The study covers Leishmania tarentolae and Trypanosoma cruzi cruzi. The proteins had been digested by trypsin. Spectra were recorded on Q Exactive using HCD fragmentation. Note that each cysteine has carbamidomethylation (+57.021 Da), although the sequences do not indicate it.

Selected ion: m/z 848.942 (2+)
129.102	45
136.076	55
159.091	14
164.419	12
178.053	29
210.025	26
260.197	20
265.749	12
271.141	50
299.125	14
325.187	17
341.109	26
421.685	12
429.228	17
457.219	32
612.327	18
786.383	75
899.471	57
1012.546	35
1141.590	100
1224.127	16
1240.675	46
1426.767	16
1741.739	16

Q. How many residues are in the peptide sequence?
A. The peptide has 15 residues.

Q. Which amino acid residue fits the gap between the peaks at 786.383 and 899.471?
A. Difference 113.088, in line with leucine or isoleucine (L/I) (residue mass 113.084).

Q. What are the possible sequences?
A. AAQWVELLSSAHQTR (prob. 0.99)

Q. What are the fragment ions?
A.
mz,ion
612.327,y5
786.383,y7
899.471,y8
1012.546,y9
1141.590,y10
1240.675,y11
1426.767,y12
271.141,b3
457.219,b4
429.228,a4
159.091,imm W

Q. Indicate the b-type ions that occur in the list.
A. b3 and b4.

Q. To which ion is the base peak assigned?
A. m/z 1141.590, ion y10, the last 10 residues (ELLSSAHQTR), charge 1+.

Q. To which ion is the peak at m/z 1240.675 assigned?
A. For m/z 1240.675, the assignment is y11: the last 11 residues (VELLSSAHQTR), charge 1+.